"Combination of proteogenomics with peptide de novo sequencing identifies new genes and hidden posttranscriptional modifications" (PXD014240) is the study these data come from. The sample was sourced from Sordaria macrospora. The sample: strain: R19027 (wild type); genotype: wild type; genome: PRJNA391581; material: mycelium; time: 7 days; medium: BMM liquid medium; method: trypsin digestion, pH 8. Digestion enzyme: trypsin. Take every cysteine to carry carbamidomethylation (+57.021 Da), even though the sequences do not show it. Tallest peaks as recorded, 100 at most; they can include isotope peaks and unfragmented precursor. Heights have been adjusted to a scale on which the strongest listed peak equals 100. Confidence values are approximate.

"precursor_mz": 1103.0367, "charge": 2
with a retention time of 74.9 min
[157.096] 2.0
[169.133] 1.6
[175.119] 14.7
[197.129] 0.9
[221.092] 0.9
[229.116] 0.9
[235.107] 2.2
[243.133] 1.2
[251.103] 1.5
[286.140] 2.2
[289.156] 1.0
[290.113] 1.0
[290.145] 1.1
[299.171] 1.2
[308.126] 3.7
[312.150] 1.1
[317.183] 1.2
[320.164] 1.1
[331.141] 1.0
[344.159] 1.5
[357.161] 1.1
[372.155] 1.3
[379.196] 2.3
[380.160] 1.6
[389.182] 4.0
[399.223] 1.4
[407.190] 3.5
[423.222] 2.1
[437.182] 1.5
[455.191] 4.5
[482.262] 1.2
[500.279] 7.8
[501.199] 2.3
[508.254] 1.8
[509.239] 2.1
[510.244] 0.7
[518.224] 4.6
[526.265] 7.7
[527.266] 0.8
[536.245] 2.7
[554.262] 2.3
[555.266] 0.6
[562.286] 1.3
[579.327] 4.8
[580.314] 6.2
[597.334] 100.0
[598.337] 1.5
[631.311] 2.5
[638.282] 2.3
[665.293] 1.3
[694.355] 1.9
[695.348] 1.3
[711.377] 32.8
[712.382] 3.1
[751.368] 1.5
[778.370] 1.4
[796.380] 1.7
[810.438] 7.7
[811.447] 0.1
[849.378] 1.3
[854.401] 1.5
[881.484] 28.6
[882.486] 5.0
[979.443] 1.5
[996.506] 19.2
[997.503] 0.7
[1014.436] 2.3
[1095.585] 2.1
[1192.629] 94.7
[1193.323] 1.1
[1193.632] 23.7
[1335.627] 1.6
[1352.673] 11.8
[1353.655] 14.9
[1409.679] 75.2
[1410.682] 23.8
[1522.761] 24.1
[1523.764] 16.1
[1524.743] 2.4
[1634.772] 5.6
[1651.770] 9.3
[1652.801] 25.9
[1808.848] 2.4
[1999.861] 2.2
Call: FSYGVELGCPVDAVNPPLDR, very high
Mods: only the fixed ones
Elemental formula: C98H149N25O31S
Mass error: +0.7 ppm
Explained intensity: 85%
Bonds covered: 16 of 19
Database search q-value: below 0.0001
Residues whose order the peaks leave open: F1-S2, Y3-G4, P17-L18
Peak labels: y5 = 597.334, y11 = 1192.629, y13 = 1409.679, y6 = 711.377, y8 = 881.484, y14 = 1522.761, y13 isotope = 1410.682, y11 isotope = 1193.632, y9 = 996.506, y14 isotope = 1523.764, y1 = 175.119, y12 = 1352.673, y4 = 500.279, a5 = 526.265, y7 = 810.438, y5-NH3 = 580.314, y15-NH3 = 1634.772, y8 isotope = 882.486, y5-H2O = 579.327, b4 = 455.191, internal-SYG = 308.126, internal-SYGV = 407.190, y6 isotope = 712.382, b5-H2O = 536.245, b5 = 554.262, b2 = 235.107, internal-GVE = 286.140, internal-PPLD = 423.222, y10 = 1095.585, internal-GV = 157.096, y6-NH3 = 694.355, b7 = 796.380, internal-PV-CO = 169.133, y12-NH3 = 1335.627, b3-H2O = 380.160, b4-H2O = 437.182, y5 isotope = 598.337, internal-SY = 251.103, b7-H2O = 778.370, internal-GVEL = 399.223, b6-H2O = 665.293, internal-EL = 243.133, internal-PVDAV = 482.262, y2 = 290.145, internal-CPV = 357.161, internal-LGC = 331.141, internal-SYG-H2O = 290.113, internal-VE = 229.116, internal-PV = 197.129, internal-YG = 221.092, a5 isotope = 527.266, y9 isotope = 997.503, b5 isotope = 555.266, y7 isotope = 811.447